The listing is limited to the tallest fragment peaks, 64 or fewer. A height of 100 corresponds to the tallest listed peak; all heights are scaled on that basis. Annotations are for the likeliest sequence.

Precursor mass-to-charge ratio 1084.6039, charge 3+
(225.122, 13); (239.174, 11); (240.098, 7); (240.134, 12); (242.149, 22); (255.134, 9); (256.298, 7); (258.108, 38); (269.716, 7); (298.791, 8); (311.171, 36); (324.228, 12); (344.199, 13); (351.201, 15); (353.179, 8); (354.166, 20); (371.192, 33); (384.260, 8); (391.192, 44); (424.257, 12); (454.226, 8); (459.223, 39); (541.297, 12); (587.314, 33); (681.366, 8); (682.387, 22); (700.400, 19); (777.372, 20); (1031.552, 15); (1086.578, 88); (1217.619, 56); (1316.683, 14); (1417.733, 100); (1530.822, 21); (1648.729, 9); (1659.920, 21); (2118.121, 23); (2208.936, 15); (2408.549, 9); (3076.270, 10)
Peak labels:
internal-QE-18: 240.098
internal-LQ: 242.149
internal-QE: 258.108
internal-PLI: 324.228
internal-PVF: 344.199
internal-LQE-18: 353.179
internal-LQE: 371.192
y3: 391.192
internal-PVFD: 459.223
b5: 541.297
internal-PVFDK: 587.314
internal-PVFDKI: 700.400
y7: 777.372
y10: 1086.578
y11: 1217.619
y12: 1316.683
y13: 1417.733
y14: 1530.822
Top candidate: VALQELSAPLIPVFDKITVMPLVGTIDTDR (good)
Elemental formula: C148H247N35O44S
Monoisotopic mass: 3250.7887 Da
Error: +0.4 ppm
Cleavages seen: 8 of 29
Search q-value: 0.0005
Protein match: RsbT co-antagonist protein rsbRA (rsbRA, A0A0B6B022)
Observed mass: 3250.790 Da

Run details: Biological source: Priestia megaterium NBRC 15308 = ATCC 14581. The study examines the expression of two isoleucyl-tRNA synthetase genes (ileS1, constitutive; ileS2, stress-induced and conferring mupirocin resistance) in Priestia megaterium. Cells were grown under control conditions and with mupirocin, and their proteomes were analysed. Proteomic analysis of Priestia megaterium cells on a Q Exactive mass spectrometer. The sample: strain: NBRC 15308 (ATCC 14581). Proteolysis: trypsin. Acquisition was done on Q Exactive.